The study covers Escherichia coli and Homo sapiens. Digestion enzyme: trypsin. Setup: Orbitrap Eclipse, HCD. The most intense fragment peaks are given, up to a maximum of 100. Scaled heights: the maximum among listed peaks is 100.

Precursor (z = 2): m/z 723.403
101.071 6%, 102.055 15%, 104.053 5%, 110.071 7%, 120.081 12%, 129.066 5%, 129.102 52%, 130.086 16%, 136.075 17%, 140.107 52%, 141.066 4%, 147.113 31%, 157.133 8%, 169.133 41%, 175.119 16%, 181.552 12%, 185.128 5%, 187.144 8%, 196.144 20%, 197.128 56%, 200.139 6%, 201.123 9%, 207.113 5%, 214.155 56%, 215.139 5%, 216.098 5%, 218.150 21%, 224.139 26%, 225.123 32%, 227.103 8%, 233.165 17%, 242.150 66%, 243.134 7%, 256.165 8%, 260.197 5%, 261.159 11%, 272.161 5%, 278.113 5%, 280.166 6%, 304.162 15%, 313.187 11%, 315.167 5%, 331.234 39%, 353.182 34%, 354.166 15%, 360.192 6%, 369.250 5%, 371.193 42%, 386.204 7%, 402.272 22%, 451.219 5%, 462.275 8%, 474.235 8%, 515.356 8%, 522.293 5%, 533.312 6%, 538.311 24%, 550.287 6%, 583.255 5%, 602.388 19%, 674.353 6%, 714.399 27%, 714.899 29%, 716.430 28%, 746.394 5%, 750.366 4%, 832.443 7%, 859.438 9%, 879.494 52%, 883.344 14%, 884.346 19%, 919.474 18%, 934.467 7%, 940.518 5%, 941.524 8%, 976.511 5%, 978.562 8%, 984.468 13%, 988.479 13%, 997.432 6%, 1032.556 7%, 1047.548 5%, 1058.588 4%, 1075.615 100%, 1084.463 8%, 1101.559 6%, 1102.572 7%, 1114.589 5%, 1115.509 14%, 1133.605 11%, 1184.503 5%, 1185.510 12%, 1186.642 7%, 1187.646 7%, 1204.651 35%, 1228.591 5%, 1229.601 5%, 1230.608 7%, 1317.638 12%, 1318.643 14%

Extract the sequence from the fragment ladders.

The precursor sits at m/z 723.403 with charge 2+, so the neutral mass is 1444.791 Da.

Beginning at water plus a proton (19.018), read the y ions from the C-terminus:
y1 147.113: +128.095 = K
y 331.234: +184.121 = a mass that would fit A + L/I
y 402.272: +71.038 = A
y 515.356: +113.084 = L/I
y 602.388: +87.032 = S
y 716.430: +114.042 = N
y 879.494: +163.064 = Y
y 978.562: +99.068 = V
y 1075.615: +97.053 = P
y 1204.651: +129.036 = E
Interval from the last y ion to the full peptide (MH+): 241.15 = a mass that would fit L/I + Q

b-ion series, N-terminus onward, starting at 1.007 (a proton):
b2 242.150: +241.143 = a mass that would fit L/I + Q
b3 371.193: +129.043 = E

What the steps support is {241.143}EPVYNSLA{184.121}K; they leave the rest open. Leu and Ile weigh the same, so both are written L.

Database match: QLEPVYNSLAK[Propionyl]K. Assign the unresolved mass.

QL weighs 241.143, for the gap of 241.143.
K[Propionyl] weighs 184.121, for the gap of 184.121.
The whole peptide comes to 1444.793 Da, against 1444.791 measured.

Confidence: 90%
Annotated peaks: 147.11 y(1), 331.23 y(2), 402.27 y(3), 515.36 y(4), 602.39 y(5), 716.43 y(6), 879.49 y(7), 978.56 y(8), 1075.62 y(9), 538.31 y(9)^2, 1204.65 y(10), 242.15 b(2), 371.19 b(3), 129.10 y(1)-H2O, 130.09 y(1)-NH3, 1058.59 y(9)-NH3, 1186.64 y(10)-H2O, 224.14 b(2)-H2O, 225.12 b(2)-NH3, 353.18 b(3)-H2O, 354.17 b(3)-NH3, 451.22 b(4)-NH3, 550.29 b(5)-NH3, 101.07 a(1), 214.16 a(2), 714.40 prec-H2O^2, 157.13 LA-CO internal, 169.13 PV-CO internal, 185.13 LA internal, 197.13 PV internal, 201.12 SL internal, 215.14 LE-CO internal, 227.10 EP internal, 243.13 LE internal, 256.17 AK[Propionyl] internal, 272.16 SLA internal, 278.11 YN internal, 315.17 NSL internal, 360.19 PVY internal, 369.25 LAK[Propionyl] internal, 386.20 NSLA internal, 474.24 PVYN internal, 674.35 PVYNSL internal, 102.06 immonium E, 136.08 immonium Y, 714.90 prec-H2O^2+i, 1187.65 y(10)-H2O+i